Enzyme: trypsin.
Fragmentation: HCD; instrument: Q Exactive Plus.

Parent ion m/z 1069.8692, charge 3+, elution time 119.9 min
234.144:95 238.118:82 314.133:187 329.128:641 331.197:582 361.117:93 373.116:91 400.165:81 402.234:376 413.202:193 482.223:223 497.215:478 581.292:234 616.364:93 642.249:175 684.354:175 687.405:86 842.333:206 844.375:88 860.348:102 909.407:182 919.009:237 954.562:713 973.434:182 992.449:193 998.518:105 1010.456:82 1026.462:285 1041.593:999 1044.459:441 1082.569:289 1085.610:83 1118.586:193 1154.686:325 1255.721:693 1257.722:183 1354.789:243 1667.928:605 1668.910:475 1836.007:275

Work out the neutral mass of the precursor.
3206.586 Da = 3 × (m/z − 1.00728).

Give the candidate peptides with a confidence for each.
AEC[Carbamidomethyl]PDSTVLAPAC[Carbamidomethyl]PAPSEVTISPAVATIAPSK
Confidence: firm

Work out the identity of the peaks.
1041.593 y11; 954.562 y10; 1255.721 y13; 329.128 PAC[Carbamidomethyl] internal; 1667.928 y17; 331.197 y3; 497.215 PAC[Carbamidomethyl]PA internal; 1044.459 b10; 402.234 y4; 1154.686 y12; 1082.569 y22 2+; 1026.462 b10-H2O; 1836.007 y19; 1354.789 y14; 581.292 PAPSEV internal; 482.223 PAPSE internal; 842.333 b8-H2O; 413.202 PSEV internal; 314.133 PSE internal; 973.434 b9; 998.518 y20 2+; 860.348 b8; 234.144 y2; 616.364 y6; 361.117 b3; 373.116 C[Carbamidomethyl]PD internal; 687.405 y7; 400.165 APAC[Carbamidomethyl] internal